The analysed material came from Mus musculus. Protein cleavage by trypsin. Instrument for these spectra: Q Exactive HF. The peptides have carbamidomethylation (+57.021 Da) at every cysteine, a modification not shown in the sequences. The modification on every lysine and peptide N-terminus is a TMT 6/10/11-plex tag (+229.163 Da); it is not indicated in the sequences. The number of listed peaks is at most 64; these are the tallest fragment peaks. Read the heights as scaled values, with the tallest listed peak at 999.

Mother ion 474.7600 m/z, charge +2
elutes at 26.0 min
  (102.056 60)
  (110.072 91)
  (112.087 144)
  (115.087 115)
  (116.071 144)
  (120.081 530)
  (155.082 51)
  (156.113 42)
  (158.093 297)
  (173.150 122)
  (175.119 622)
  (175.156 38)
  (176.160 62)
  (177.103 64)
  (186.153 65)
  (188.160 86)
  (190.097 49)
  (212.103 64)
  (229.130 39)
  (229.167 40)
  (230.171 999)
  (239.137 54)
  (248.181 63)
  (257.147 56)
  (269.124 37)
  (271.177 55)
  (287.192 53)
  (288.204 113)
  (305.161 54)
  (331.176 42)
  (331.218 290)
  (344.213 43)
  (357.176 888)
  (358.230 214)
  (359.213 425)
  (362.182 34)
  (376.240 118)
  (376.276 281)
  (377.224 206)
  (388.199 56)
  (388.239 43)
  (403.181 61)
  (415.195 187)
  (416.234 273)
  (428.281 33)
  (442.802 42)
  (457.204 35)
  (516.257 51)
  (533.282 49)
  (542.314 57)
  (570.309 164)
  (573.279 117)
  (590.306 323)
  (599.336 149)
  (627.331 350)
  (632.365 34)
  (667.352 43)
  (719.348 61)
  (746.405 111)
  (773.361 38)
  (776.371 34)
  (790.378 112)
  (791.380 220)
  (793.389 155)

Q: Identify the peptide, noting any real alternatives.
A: {"EGPGGFR": "95%"}

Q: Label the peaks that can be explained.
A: Imm-E at 102.056, Imm-R-NH3 at 112.087, Imm-F at 120.081, y1-NH3+ at 158.093, y1+ at 175.119, int. GPG at 212.103, tag ion at 230.171, int. GPGG at 269.124, y2-NH3+ at 305.161, a1+ at 331.218, b1+ at 359.213, y3-NH3+ at 362.182, a2+ at 388.239, b2+ at 416.234, y5-NH3+ at 516.257, y5+ at 533.282, a4+ at 542.314, b4+ at 570.309, y6-NH3+ at 573.279, y6+ at 590.306, a5+ at 599.336, b5+ at 627.331

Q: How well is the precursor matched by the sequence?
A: The theoretical m/z is 474.7587, which gives an error of +2.8 ppm.

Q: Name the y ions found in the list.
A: y1, y5 and y6.

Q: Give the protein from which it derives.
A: Translin-associated protein X (Tsnax, Q9QZE7), residues 5 to 11; number of other genes with the same peptide: 1.